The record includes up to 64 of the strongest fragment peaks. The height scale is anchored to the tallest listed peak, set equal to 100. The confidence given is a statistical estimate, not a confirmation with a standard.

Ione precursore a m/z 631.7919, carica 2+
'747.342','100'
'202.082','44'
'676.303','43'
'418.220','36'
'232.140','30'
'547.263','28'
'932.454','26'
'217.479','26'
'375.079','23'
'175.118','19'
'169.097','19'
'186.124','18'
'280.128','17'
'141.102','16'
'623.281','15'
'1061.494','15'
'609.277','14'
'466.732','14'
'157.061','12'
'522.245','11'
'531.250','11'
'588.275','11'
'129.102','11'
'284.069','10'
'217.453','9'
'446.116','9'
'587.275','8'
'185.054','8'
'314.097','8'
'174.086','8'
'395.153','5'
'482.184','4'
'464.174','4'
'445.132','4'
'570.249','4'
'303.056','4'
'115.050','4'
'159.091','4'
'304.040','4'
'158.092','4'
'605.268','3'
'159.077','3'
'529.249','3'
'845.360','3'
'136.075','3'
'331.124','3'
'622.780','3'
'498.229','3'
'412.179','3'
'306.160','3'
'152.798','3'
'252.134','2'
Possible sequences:
1) SNEK(+57.02)AEEWGR (confidence 90%)
Modified residues: carbamidomethylation on K4 | Chemical formula: C52H79N17O20 | Precursor error: +0.4 ppm | Share of listed intensity explained: 66% | Backbone bonds with an ion: 9 of 9 | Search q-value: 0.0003 | Source protein: Serum amyloid A-4 protein (SAA4, P35542) | Taxon: Homo sapiens | Precursor neutral mass: 1261.569 Da
What each peak is: 175.118 (y1), 232.140 (y2), 418.220 (y3), 547.263 (y4), 676.303 (y5), 747.342 (y6), 932.454 (y7), 466.732 (y7 2+), 1061.494 (y8), 531.250 (y8 2+), 588.275 (y9 2+), 202.082 (b2), 331.124 (b3), 587.275 (b5), 845.360 (b7), 158.092 (y1-NH3), 529.249 (y4-H2O), 522.245 (y8-H2O 2+), 185.054 (b2-NH3), 314.097 (b3-NH3), 498.229 (b4-H2O), 570.249 (b5-NH3), 174.086 (a2), 622.780 (precursor-H2O 2+), 623.281 (precursor-NH3 2+), 159.091 (imm. W)

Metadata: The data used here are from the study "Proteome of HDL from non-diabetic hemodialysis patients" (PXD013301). Biological source: Homo sapiens. The sample: material: HDL from plasma; clinical group: hemodialysis, non-diabetic. Proteins were cut into peptides with trypsin. The measurements were made on Q Exactive.